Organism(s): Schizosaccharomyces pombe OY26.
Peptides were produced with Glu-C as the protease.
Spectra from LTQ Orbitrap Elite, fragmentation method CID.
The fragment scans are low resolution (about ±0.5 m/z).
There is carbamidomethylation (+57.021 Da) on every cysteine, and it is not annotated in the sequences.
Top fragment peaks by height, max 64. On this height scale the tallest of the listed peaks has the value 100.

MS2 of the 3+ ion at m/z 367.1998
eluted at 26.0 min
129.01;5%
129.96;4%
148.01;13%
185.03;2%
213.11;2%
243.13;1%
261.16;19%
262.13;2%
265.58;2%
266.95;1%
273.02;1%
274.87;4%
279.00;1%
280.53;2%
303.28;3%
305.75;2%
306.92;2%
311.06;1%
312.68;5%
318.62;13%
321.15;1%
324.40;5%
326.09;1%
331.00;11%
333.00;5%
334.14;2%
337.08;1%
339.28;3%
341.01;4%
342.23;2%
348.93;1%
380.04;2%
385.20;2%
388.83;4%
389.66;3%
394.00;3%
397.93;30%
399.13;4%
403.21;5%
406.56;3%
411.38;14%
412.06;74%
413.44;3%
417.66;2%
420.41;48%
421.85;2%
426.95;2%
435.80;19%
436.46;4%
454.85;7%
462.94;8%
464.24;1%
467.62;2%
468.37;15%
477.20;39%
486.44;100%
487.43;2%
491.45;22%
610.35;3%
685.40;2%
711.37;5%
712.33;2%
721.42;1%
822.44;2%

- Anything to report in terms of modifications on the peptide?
  No, none to report.

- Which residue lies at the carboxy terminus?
  Glutamate (E).

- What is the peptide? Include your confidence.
  KTTGRSAHIE
Match probability: 99%
Runners-up: n/a

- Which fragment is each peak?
  y1 +E 148.01
y2 +I 261.16
y3 +H 397.93
y8 2+ 435.80
y9 2+ +T 486.44
b3 +KTT 331.00
b8 2+ 420.41
b9 2+ +I 477.20
b8-H2O 2+ 411.38
y9-H2O 3+ or b9 3+ 318.62
y3 M+1 399.13

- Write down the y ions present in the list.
  y1, y2, y3, y8 and y9.

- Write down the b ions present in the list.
  b3, b8 and b9.

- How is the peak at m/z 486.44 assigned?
  The annotation at m/z 486.44 is y9 2+, which stands for the last 9 residues (TTGRSAHIE), charge 2+.